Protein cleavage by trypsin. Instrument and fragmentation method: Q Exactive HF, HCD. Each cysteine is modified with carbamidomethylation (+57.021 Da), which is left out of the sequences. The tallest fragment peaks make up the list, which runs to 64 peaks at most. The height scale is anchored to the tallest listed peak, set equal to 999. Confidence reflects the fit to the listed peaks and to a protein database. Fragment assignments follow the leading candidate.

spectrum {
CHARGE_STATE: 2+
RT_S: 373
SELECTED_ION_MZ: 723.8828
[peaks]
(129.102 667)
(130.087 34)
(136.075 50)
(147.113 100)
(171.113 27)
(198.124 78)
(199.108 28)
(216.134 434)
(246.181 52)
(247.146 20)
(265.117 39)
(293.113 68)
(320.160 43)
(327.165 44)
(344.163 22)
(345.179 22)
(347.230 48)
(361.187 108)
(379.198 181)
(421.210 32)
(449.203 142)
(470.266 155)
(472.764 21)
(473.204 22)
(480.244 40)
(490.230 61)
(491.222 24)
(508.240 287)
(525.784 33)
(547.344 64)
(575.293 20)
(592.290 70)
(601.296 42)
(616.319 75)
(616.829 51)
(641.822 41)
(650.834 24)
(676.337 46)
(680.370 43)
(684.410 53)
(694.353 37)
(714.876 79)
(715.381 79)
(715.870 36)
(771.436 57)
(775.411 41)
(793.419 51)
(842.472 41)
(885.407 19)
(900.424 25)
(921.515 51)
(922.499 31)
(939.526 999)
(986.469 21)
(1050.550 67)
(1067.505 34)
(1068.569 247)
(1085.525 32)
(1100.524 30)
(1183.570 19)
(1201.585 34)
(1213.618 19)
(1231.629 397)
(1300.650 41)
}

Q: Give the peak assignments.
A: y1 147.113 | y2 246.181 | y3 347.230 | y5 547.344 | y6 684.410 | y7 771.436 | y8 842.472 | y9 939.526 | y9²⁺ 470.266 | y10 1068.569 | y11 1231.629 | y11²⁺ 616.319 | y12²⁺ 680.370 | b2 216.134 | b3 379.198 | b4 508.240 | b8 900.424 | b11 1201.585 | b11²⁺ 601.296 | b12 1300.650 | b12²⁺ 650.834 | y1-H2O 129.102 | y1-NH3 130.087 | y9-H2O 921.515 | y9-NH3 922.499 | y10-H2O 1050.550 | y10-H2O²⁺ 525.784 | y11-H2O 1213.618 | b2-H2O 198.124 | b2-NH3 199.108 | b3-H2O 361.187 | b4-H2O 490.230 | b11-H2O 1183.570 | b11-H2O²⁺ 592.290 | b12-H2O²⁺ 641.822 | a4 480.244 | p-H2O²⁺ 714.876 | internal-YE-CO 265.117 | internal-YE 293.113 | internal-KYE 421.210 | Imm-Y 136.075 | p-H2O²⁺+i 715.381

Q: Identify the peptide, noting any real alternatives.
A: SKYEPASHSLTVK
Confidence: very high, 99%
Other candidates: none close

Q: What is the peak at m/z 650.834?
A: mz=650.834; ion=b12²⁺; description=the first 12 residues (SKYEPASHSLTV), charge 2+